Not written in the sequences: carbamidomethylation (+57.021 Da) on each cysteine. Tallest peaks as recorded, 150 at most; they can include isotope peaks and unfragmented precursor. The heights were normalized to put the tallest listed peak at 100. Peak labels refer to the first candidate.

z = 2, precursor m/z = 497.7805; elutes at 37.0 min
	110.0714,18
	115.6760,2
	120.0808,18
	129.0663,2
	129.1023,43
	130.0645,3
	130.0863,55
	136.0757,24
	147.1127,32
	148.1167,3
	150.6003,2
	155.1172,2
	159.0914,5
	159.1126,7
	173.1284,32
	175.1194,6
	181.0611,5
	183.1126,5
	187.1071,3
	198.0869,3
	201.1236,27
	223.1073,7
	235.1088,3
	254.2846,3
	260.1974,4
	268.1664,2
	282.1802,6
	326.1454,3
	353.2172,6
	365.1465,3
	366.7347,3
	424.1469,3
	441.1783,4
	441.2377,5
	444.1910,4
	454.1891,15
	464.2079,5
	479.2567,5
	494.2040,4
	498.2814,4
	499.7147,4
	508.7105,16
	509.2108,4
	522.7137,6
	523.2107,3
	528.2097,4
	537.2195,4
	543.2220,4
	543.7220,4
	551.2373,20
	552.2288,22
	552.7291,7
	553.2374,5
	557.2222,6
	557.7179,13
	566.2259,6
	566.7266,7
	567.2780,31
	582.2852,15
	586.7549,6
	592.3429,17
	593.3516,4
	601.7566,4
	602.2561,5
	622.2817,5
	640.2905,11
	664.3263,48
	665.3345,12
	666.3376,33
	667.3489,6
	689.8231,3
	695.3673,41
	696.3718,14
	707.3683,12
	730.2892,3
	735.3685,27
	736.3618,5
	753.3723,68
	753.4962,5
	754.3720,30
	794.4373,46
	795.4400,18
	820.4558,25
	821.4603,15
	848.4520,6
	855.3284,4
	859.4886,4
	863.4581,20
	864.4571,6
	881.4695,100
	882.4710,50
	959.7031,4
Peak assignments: y1-H2O+ = 129.1023 | y1-NH3+ = 130.0863 | y1+ = 147.1127 | y1+ iso1 = 148.1167 | internal SV-CO = 159.1126 | a2+ = 173.1284 | b2-H2O+ = 183.1126 | internal SV = 187.1071 | b2+ = 201.1236 | y2+ = 260.1974 | b3-H2O+ = 282.1802 | y8++ = 441.2377 | internal VLND(na) = 464.2079 | y5+ = 582.2852 | b6+ = 664.3263 | b6+ iso1 = 665.3345 | y6+ = 695.3673 | y6+ iso1 = 696.3718 | a7+ = 707.3683 | b7+ = 735.3685 | y7+ = 794.4373 | y7+ iso1 = 795.4400 | a8+ = 820.4558 | a8+ iso1 = 821.4603 | b8+ = 848.4520 | y8-H2O+ = 863.4581 | y8-H2O+ iso1 = 864.4571 | y8+ = 881.4695 | y8+ iso1 = 882.4710
Match: ISVLNDALK plus a sodium ion in place of a proton (+21.982 Da), site not determined 0.90
Protein match: Small ribosomal subunit protein uS8z/uS8w (RPS15AA, P42798)
Protein positions: 4-12
Protein's organism: Arabidopsis thaliana

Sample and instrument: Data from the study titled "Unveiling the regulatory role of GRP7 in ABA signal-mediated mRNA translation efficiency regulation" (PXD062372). Derived from Arabidopsis thaliana. Anti-FLAG immunoprecipitation from three-day-old seedlings; elution in SDS buffer, Coomassie gel, in-gel DTT reduction, iodoacetamide alkylation, trypsin digestion, acetonitrile peptide extraction; nanoLC-MS/MS on Q Exactive. The sample: material: seedlings, 3 days old; strain: Col-0; genotype: pACTIN2::FLAG-eL18y transgenic; extract: anti-FLAG immunoprecipitate; method: in-gel digest, nanoLC-MS/MS Q Exactive. The peptides result from digestion with trypsin. How were the ions fragmented? By HCD.